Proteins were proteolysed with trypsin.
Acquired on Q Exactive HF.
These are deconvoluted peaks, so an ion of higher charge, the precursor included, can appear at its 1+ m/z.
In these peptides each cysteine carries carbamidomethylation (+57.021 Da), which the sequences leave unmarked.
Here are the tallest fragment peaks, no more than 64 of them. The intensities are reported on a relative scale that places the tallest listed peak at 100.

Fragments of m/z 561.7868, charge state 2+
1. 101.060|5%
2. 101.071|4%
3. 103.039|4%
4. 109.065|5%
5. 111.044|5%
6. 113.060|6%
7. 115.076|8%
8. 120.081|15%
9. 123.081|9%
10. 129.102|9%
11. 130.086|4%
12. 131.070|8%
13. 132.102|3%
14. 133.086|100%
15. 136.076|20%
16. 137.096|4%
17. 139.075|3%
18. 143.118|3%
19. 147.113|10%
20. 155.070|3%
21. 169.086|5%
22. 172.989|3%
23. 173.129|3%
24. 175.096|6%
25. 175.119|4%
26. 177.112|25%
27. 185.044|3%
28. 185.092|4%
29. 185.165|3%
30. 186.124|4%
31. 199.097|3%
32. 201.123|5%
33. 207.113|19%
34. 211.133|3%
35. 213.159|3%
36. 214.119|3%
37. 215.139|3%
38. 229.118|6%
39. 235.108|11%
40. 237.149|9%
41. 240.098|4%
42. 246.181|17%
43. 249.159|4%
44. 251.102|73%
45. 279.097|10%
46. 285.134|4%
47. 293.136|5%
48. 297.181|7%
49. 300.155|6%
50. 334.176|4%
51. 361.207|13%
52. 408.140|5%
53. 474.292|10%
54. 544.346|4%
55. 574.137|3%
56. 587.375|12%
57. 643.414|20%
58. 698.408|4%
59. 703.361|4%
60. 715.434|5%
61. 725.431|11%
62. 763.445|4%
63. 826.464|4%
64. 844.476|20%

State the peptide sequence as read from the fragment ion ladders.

A neutral mass of 1121.559 Da follows from the precursor at m/z 561.7868 with charge 2+.

From the C-terminus, the y series, with water plus one proton (19.018) as its origin:
y1 147.113: +128.095 = K
y2 246.181: +99.068 = V
y3 361.207: +115.026 = D
y4 474.292: +113.085 = L/I
y5 587.375: +113.083 = L/I
y6 715.434: +128.059 = Q
y7 844.476: +129.042 = E
Last y -> MH+ (whole peptide): 278.09 = maybe D + Y, or F + M, or M + M(+15.99); order not shown

b ions read from the N-terminal end; the starting point is a proton (1.007):
b2 279.097: +278.090 = maybe D + Y, or F + M, or M + M(+15.99); order not shown
b3 408.140: +129.043 = E

Putting the steps together: [278.090 Da]EQLLDVK. This is not a full sequence. L stands for leucine or isoleucine, which have the same mass.

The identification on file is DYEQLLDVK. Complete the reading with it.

- DY: calculated 278.090, observed 278.090
Calculated mass 1121.560 Da; observed 1121.559 Da.

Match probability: 99%
Fragment annotation: {"y1": 147.113, "y2": 246.181, "y3": 361.207, "y4": 474.292, "y5": 587.375, "y6": 715.434, "y7": 844.476, "b2": 279.097, "b3": 408.140, "y1-H2O": 129.102, "y1-NH3": 130.086, "y6-NH3": 698.408, "y7-H2O": 826.464, "a2": 251.102, "immonium Q": 101.071, "immonium Y": 136.076}